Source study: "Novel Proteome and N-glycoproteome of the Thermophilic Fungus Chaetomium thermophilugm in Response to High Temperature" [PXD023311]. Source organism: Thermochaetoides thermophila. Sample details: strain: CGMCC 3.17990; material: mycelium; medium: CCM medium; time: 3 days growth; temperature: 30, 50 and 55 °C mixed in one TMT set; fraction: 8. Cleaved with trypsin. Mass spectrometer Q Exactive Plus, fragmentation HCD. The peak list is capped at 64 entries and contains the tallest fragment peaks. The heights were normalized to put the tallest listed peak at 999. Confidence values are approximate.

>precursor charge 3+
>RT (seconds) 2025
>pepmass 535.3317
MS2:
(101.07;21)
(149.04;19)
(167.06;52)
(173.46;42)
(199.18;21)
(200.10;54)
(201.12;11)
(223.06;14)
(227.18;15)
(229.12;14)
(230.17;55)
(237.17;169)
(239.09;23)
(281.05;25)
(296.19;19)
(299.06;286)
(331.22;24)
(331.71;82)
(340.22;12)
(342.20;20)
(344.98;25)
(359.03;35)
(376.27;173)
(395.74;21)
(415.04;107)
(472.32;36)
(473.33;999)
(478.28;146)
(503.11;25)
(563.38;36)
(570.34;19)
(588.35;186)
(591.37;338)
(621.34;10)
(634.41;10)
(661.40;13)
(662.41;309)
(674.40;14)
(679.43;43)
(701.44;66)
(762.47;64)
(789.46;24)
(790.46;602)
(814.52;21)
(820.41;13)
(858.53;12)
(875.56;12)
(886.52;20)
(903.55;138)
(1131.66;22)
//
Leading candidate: [+229.1629]-TFIAQLLDPK[+229.1629]
Match confidence: 0.99
Monoisotopic mass: 1602.9751 Da
Matched intensity: 79%
Bond coverage: 9 of 9
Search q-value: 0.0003
Taxon: Chaetomium thermophilum
Precursor neutral mass: 1602.973 Da
Residues the ladder does not order: none
Identified fragments: 101.07 (immonium Q), 199.18 (int LL-CO), 200.10 (int AQ), 201.12 (int LD-CO), 227.18 (int LL), 229.12 (int LD), 230.17 (intact tag), 237.17 (y2(2+)), 331.22 (b1), 342.20 (int LLD), 376.27 (y1), 473.33 (y2), 478.28 (b2), 563.38 (a3), 570.34 (y3-H2O), 588.35 (y3), 591.37 (b3), 634.41 (a4), 662.41 (b4), 701.44 (y4), 762.47 (a5), 790.46 (b5), 814.52 (y5), 875.56 (a6), 886.52 (b6-NH3), 903.55 (b6), 1131.66 (b8)